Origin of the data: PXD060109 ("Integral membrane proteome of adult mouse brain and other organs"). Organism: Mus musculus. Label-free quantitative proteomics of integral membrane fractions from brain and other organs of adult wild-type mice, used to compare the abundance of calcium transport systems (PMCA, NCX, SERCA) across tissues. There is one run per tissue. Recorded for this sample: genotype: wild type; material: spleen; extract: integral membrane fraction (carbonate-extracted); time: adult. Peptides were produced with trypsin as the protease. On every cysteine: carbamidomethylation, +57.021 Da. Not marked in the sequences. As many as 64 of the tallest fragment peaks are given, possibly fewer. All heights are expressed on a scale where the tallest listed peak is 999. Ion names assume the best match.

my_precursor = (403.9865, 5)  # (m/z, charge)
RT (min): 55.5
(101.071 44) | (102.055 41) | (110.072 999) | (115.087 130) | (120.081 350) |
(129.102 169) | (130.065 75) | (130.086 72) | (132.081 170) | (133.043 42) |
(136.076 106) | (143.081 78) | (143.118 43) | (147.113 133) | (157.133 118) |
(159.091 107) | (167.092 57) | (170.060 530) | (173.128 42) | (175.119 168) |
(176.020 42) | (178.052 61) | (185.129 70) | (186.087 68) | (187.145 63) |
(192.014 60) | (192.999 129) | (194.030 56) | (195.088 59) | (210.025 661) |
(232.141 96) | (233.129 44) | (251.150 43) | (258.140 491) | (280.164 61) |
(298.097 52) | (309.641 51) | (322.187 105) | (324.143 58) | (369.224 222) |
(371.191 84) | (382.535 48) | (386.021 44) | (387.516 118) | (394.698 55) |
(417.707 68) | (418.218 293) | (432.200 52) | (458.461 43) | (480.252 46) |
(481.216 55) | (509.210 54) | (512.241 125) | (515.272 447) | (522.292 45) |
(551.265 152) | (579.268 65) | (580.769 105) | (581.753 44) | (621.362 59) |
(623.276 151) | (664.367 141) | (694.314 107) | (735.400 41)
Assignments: imm. Q at 101.071, imm. E at 102.055, imm. H at 110.072, imm. C(cam) at 133.043, imm. W at 159.091, y1 at 175.119, y2 at 232.141, y4 2+ at 258.140, b2 at 324.143, y10 3+ at 387.516, y3 at 418.218, y9 2+ at 512.241, y4 at 515.272, y10 2+ at 580.769
Possible identities:
1. WHCGTTLHGEQGHPWGR (highly likely)
Chemical formula: C88H122N30O24S
Calculated mass: 2014.8969 Da
Matched intensity: 37%
Neutral mass: 2014.896 Da